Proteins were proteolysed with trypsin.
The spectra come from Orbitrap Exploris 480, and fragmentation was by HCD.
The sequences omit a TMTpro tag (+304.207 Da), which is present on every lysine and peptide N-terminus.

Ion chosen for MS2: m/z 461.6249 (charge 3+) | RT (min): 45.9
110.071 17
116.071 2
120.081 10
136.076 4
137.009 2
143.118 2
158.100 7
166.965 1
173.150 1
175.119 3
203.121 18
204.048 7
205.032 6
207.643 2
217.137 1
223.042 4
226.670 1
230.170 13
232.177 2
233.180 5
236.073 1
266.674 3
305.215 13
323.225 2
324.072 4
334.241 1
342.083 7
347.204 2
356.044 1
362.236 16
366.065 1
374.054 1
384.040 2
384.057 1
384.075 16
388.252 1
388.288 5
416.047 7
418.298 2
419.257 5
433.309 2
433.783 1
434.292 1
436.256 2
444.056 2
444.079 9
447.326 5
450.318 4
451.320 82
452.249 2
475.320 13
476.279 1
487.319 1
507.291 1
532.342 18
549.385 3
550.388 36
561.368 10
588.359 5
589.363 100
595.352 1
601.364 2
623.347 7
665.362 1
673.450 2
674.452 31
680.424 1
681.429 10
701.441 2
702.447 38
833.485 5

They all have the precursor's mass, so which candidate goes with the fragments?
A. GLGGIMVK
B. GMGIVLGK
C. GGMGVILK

Choice A, GLGGIMVK.

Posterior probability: 0.99
Peak identities:
451.320  y1
550.388  y2
681.429  y3
362.236  b1
475.320  b2
532.342  b3
589.363  b4
702.447  b5
833.485  b6
433.309  y1-H2O
434.292  y1-NH3
334.241  a1
447.326  a2
561.368  a4
674.452  a5
305.215  intact tag